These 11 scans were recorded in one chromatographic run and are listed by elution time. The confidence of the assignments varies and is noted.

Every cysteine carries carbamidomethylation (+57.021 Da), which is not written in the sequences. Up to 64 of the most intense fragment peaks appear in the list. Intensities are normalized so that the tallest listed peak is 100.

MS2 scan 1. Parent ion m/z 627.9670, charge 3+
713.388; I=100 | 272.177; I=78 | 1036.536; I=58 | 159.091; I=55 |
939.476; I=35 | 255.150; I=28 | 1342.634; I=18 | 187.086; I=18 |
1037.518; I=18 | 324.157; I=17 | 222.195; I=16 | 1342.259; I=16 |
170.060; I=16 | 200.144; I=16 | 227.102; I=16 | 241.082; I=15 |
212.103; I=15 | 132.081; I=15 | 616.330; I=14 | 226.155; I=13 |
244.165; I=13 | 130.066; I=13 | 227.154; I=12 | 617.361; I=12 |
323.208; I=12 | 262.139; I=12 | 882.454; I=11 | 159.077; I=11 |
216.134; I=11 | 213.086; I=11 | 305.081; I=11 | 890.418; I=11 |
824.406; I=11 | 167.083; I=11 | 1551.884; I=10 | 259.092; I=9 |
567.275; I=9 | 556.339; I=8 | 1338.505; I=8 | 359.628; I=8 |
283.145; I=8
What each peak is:
* 262.139 = y2 +DK
* 616.330 = y5 +PKE
* 713.388 = y6 +P
* 939.476 = y8 +PE
* 1036.536 = y9 +P
* 187.086 = y3-18^2+
* 824.406 = y7-18
* 272.177 = a2
* 159.077 = int(SA)
* 226.155 = int(PK)
* 227.102 = int(PE)
* 241.082 = int(EE-18)
* 259.092 = int(EE)
* 323.208 = int(PPK)
* 324.157 = int(PPE)
* 567.275 = int(PPKED)
* 159.091 = immonium W
Potential peptides: {"WIEEESAPPEPPKEDK with an M+1 precursor": "90%"}
Theoretical neutral mass: 1879.8840 Da
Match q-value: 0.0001

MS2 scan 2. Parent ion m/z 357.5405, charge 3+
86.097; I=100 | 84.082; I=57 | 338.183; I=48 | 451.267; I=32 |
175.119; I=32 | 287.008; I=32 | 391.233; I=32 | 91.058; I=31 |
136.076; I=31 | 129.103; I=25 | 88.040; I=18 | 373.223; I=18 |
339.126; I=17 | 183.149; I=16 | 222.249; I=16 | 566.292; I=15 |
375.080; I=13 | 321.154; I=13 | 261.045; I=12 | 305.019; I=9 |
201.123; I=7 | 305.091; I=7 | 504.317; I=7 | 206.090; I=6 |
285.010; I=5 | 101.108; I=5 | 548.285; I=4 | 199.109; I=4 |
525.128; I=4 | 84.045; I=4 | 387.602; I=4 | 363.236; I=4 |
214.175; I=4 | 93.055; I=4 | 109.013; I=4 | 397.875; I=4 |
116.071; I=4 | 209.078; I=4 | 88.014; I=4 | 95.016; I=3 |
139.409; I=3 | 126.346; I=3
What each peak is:
* 175.119 = y1 +R
* 338.183 = y2 +Y
* 451.267 = y3 +L
* 566.292 = y4 +D
* 391.233 = b3 +KYV
* 504.317 = b4 +L
* 321.154 = y2-17
* 548.285 = y4-18
* 373.223 = b3-18
* 101.108 = a1
* 363.236 = a3
* 84.082 = immonium K-17
* 86.097 = immonium L/I
* 88.040 = immonium D
* 136.076 = immonium Y
Potential peptides: {"KYVLDLYR with an M+1 precursor": "99%"}
Theoretical neutral mass: 1068.5968 Da
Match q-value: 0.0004

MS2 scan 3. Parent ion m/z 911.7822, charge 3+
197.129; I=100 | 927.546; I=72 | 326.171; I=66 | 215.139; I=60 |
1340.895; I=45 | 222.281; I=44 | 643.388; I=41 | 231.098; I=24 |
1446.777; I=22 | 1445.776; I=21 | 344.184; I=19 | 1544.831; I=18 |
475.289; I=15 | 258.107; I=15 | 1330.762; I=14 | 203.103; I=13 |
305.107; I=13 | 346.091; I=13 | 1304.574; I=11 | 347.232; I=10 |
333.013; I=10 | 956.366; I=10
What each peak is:
* 347.232 = y3 +SLK
* 475.289 = y4 +Q
* 927.546 = y8
* 1330.762 = y12
* 1445.776 = y13 +D
* 1544.831 = y14 +V
* 215.139 = b2 +LT
* 344.184 = b3 +E
* 197.129 = b2-18
* 326.171 = b3-18
* 203.103 = int(TE-28)
* 231.098 = int(TE)
* 258.107 = int(ADA)
* 346.091 = int(DDD)
* 1446.777 = y13 isotope
Potential peptides: {"LTELDDDADAEVDTSSKPELIQSLK with an M+1 precursor": "90%"}
Theoretical neutral mass: 2731.3287 Da
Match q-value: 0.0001

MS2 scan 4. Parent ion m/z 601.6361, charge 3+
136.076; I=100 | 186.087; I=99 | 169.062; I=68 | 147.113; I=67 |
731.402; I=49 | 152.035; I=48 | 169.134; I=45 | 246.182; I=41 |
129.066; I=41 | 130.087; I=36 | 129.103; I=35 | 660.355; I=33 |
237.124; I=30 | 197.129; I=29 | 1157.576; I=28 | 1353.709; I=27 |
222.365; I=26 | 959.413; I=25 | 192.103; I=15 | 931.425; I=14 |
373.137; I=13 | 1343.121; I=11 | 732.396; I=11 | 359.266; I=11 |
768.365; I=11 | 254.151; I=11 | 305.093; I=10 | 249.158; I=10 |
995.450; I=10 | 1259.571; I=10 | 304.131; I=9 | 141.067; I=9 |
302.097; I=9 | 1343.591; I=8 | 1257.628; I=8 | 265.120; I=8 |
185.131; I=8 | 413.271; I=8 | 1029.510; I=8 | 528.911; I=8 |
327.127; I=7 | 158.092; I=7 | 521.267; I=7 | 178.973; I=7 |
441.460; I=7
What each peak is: no assignments
Potential peptides: no peptide assigned

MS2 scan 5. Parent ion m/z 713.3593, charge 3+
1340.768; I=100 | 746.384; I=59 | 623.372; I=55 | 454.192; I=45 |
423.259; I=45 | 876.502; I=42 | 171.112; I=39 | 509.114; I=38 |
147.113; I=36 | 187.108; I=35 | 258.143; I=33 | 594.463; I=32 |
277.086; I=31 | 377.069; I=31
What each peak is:
* 147.113 = y1 +K
* 423.259 = y3 +YL
* 623.372 = y5 +TV
* 876.502 = y8 +GPV
* 171.112 = b2 +GL
Potential peptides: {"GLADVEDEGVEM(ox)GPVTVYLK with an M+1 precursor": "85%"}
Theoretical neutral mass: 2136.0297 Da
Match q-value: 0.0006

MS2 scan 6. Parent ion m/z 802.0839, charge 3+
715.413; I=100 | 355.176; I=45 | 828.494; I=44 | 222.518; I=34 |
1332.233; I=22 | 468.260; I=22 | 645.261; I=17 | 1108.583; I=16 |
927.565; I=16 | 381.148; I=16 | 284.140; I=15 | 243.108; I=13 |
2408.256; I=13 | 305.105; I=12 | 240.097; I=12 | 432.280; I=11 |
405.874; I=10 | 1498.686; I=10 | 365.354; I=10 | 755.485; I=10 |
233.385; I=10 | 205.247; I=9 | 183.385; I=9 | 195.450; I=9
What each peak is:
* 432.280 = y4
* 715.413 = y6 +PW
* 828.494 = y7 +I
* 927.565 = y8 +V
* 240.097 = b2-18
* 645.261 = b5-18
* 243.108 = int(QN)
* 284.140 = int(PW)
* 355.176 = int(PWA)
* 468.260 = int(IPWA)
Potential peptides: {"EQQNYTTAGLQGNAVIPWAITK with an M+1 precursor": "55%"}

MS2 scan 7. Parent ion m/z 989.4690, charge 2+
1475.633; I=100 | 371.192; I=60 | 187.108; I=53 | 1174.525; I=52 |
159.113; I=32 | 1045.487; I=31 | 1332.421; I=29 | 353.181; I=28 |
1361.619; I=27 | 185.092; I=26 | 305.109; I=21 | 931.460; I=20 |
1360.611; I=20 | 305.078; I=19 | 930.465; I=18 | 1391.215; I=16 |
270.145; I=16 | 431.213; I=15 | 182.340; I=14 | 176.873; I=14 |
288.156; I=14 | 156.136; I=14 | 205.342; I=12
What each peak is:
* 930.465 = y8
* 1045.487 = y9 +D
* 1174.525 = y10 +E
* 1360.611 = y11 +W
* 1475.633 = y12 +D
* 187.108 = b2 +SV
* 288.156 = b3 +T
* 270.145 = b3-18
* 371.192 = b4-18
* 159.113 = a2
* 431.213 = int(TTID)
* 1361.619 = y11 isotope
Potential peptides: {"SVTTIDWEDTFASVYSR with an M+1 precursor": "90%"}
Theoretical neutral mass: 1975.9163 Da
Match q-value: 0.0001

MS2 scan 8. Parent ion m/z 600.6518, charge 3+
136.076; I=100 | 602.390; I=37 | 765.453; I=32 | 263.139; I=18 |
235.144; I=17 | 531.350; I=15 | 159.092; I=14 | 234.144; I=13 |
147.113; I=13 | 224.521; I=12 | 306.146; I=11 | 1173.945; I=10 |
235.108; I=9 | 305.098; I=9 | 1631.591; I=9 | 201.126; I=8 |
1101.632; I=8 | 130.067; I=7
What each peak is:
* 147.113 = y1 +K
* 234.144 = y2 +S
* 531.350 = y5 +ALL
* 602.390 = y6 +A
* 765.453 = y7 +Y
* 263.139 = b2 +YV
* 235.144 = a2
* 201.126 = int(LS)
* 235.108 = int(YA)
* 306.146 = int(YAA)
* 136.076 = immonium Y
* 159.092 = immonium W
Potential peptides: {"YVVWSNDGLYAALLSK with an M+1 precursor": "85%"}
Theoretical neutral mass: 1797.9301 Da
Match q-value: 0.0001

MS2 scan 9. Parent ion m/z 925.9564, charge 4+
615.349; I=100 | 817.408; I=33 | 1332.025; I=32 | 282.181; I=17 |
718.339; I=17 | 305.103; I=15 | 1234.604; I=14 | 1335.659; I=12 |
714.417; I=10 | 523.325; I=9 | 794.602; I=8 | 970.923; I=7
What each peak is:
* 615.349 = y6
* 714.417 = y7 +V
* 1234.604 = y12
* 1335.659 = y13 +T
* 718.339 = b6
* 817.408 = b7 +V
* 282.181 = int(PLA)
* 523.325 = int(PLAVAA)
Potential peptides: {"NPETYIVESDASSATYPLAVAAITGTTCTVPNIGSK with an M+2 precursor": "60%"}

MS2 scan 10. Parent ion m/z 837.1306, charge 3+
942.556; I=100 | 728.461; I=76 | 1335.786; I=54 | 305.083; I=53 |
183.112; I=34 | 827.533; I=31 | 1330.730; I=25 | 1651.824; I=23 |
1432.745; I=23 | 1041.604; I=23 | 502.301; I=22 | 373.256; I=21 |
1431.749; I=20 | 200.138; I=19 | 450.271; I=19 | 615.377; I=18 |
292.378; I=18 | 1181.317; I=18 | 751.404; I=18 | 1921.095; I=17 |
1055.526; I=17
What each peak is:
* 373.256 = y3 +VVR
* 502.301 = y4 +E
* 615.377 = y5 +I
* 728.461 = y6 +L
* 827.533 = y7 +V
* 942.556 = y8 +D
* 1330.730 = y12
* 1431.749 = y13 +T
* 200.138 = a2
* 1432.745 = y13 isotope
Potential peptides: {"QVPGLLQGGQVTSDSVDVLIEVVR with an M+1 precursor": "85%"}
Theoretical neutral mass: 2507.3595 Da
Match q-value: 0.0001

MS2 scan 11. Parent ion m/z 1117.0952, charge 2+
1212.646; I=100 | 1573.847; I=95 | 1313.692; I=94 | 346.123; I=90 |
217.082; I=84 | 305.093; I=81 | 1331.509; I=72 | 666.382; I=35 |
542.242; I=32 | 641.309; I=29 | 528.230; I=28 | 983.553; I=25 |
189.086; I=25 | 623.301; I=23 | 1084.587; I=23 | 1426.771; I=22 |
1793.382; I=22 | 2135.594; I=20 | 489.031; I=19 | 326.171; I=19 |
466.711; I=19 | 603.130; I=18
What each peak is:
* 666.382 = y6
* 983.553 = y9 +GFL
* 1084.587 = y10 +T
* 1212.646 = y12 +GA
* 1313.692 = y13 +T
* 1426.771 = y14 +L
* 1573.847 = y15 +F
* 217.082 = b2 +SE
* 346.123 = b3 +E
* 542.242 = b5-18
* 641.309 = b6-18
* 189.086 = a2
Potential peptides: {"SEELTVFLTGATGFLGSYLVK with an M+1 precursor": "90%"}
Theoretical neutral mass: 2231.1726 Da
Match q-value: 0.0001

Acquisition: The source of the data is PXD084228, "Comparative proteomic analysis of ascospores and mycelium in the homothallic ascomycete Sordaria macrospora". The sample derives from Sordaria macrospora. The study compares the proteomes of wild-type Sordaria macrospora sexual spores (ascospores) and vegetative mycelium to understand spore stress resistance. Three biological replicates per stage were analysed by label-free quantitative LC-MS after gel fractionation of each sample. Sample details: genotype: wild type; medium: SWG medium. Proteolytic enzyme: trypsin. Fragmentation was carried out by HCD, with Q Exactive HF as the instrument.